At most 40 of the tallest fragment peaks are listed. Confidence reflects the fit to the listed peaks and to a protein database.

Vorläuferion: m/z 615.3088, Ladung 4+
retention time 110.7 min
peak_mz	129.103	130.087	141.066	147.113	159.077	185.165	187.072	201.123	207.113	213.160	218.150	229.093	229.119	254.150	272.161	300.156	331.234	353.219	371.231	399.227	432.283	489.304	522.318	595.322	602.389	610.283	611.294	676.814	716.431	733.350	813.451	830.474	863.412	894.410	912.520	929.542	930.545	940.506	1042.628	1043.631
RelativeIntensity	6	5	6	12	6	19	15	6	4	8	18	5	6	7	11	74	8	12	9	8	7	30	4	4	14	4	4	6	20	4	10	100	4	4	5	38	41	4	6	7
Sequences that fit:
1. QLFHPEQLISGK[Carbamidomethyl]EDAANNYAR [0.35]
2. another sequence or form [0.65]
Neutral mass: 2457.206 Da
Fragment matches: [(894.41, "y8"), (676.81, "y12²⁺"), (733.35, "y13²⁺ +I"), (863.41, "b7-NH3")]

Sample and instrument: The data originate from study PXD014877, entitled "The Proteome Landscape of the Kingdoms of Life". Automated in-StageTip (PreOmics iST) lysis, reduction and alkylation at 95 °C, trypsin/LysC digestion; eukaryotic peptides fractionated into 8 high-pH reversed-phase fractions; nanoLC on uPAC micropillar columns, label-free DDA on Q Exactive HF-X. The sample: organism: Gallus gallus; fraction: high-pH fraction 7. The protease used was trypsin. Acquired with HCD fragmentation.